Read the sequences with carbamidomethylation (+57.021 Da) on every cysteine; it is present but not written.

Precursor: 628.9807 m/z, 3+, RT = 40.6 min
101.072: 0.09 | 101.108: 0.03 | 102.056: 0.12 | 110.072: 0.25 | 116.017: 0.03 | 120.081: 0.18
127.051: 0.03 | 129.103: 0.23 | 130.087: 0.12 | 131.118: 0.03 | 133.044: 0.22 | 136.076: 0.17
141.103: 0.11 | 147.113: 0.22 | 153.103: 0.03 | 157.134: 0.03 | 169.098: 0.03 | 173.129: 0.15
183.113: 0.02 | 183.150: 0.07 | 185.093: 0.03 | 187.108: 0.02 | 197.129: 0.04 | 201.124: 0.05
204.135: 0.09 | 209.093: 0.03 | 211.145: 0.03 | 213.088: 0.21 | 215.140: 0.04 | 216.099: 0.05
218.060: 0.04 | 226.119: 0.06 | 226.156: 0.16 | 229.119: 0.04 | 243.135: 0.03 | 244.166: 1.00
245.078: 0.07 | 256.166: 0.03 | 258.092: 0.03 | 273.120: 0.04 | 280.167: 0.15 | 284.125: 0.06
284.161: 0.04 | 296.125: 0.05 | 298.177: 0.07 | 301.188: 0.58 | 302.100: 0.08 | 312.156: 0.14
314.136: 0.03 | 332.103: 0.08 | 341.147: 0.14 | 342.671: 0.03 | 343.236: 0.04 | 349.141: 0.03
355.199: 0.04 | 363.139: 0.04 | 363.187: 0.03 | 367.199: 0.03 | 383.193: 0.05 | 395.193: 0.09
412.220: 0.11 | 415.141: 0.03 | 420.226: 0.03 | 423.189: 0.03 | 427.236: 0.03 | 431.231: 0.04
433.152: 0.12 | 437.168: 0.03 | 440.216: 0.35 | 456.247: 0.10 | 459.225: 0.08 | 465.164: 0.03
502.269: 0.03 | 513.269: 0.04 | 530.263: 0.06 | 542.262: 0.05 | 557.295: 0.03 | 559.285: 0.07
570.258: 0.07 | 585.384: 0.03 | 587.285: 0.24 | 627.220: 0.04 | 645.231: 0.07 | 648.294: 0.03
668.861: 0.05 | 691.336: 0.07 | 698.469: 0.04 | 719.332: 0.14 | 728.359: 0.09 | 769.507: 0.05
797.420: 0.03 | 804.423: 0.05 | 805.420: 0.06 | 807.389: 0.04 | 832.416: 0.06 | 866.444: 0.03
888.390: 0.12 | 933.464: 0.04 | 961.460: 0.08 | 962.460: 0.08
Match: unidentified
Measured neutral mass: 1883.920 Da

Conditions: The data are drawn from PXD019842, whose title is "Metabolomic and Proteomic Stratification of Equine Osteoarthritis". The sample derives from Equus caballus. The sample: material: synovial fluid; extract: native (no depletion). The sample was digested using trypsin. The experiment used Q Exactive as its mass spectrometer.